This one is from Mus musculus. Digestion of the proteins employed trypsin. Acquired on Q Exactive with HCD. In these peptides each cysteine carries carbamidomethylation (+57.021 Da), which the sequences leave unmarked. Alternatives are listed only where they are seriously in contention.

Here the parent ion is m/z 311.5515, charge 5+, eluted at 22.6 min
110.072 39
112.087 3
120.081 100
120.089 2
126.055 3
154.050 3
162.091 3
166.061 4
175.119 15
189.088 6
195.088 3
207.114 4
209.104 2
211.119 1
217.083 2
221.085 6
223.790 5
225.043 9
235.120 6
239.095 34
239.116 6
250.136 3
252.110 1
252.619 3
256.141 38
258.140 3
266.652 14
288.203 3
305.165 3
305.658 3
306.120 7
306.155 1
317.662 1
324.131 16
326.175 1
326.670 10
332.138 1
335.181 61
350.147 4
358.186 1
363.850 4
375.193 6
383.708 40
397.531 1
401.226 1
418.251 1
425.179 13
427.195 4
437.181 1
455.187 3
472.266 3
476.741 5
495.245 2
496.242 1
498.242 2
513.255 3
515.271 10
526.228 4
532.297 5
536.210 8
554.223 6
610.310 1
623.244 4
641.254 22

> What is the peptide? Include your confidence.
FSETHADPHNSRR
ID confidence: near certain, 99%
Close rivals: none close

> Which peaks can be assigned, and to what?
Imm-H (110.072), Imm-R-NH3 (112.087), Imm-F (120.081), y1 (175.119), internal-SE-CO (189.088), a2 (207.114), internal-HA (209.104), internal-TH-CO (211.119), internal-SE (217.083), y5^3+ (223.790), internal-PH (235.120), internal-TH (239.116), internal-HN (252.110), y6^3+ (256.141), y4-NH3^2+ (258.140), y4^2+ (266.652), internal-HAD (324.131), y5-H2O^2+ (326.175), y5-NH3^2+ (326.670), y5^2+ (335.181), internal-DPH (350.147), internal-NSR (358.186), y9^3+ (363.850), y6-NH3^2+ (375.193), y6^2+ (383.708), y10^3+ (397.531), y3-NH3 (401.226), y3 (418.251), internal-THAD (425.179), internal-SETH (455.187), y8^2+ (476.741), internal-HNSR (495.245), y4-NH3 (515.271), y4 (532.297)

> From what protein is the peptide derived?
Stearoyl-CoA desaturase 2 (Scd2, P13011), residues 162 to 174; it is shared, with other genes numbering 3.

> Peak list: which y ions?
y1, y3, y4, y5, y6, y8, y9 and y10.